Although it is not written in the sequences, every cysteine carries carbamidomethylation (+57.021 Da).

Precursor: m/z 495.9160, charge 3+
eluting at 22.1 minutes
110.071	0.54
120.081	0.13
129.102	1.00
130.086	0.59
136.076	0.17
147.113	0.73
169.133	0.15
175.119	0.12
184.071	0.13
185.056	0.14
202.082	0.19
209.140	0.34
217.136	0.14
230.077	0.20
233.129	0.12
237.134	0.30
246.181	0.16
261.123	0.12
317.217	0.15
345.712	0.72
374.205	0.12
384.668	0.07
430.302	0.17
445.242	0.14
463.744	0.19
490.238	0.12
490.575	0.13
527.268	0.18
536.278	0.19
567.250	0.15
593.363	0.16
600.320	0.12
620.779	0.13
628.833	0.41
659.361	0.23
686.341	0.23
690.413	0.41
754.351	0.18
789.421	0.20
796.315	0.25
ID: NDGKEDHPYLAVK
Reliability: very strong, 99%
Modified residues: none
Calculated mass: 1484.7260 Da
Bonds covered: 10 of 12
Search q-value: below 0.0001
Taxon: Nasonia vitripennis
Observed mass: 1484.726 Da
Residues the ladder does not order: E5-H7
Peak assignments: 110.071: immonium H; 129.102: y1-H2O; 130.086: y1-NH3; 136.076: immonium Y; 147.113: y1; 202.082: a2; 230.077: b2; 233.129: PY-CO internal; 246.181: y2; 261.123: PY internal; 317.217: y3; 345.712: y6²⁺; 374.205: PYL internal; 430.302: y4; 445.242: PYLA internal; 490.238: parent-NH3³⁺; 490.575: parent-NH3³⁺ M+1; 527.268: y9-H2O²⁺; 536.278: y9²⁺; 593.363: y5; 600.320: y10²⁺; 620.779: b11²⁺; 628.833: y11²⁺; 686.341: y12²⁺; 690.413: y6; 796.315: b7

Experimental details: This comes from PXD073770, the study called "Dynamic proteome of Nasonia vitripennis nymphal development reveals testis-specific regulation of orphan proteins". In terms of species, the sample is from Nasonia vitripennis. Protease used: trypsin. Tandem mass spectra were obtained on Q Exactive HF.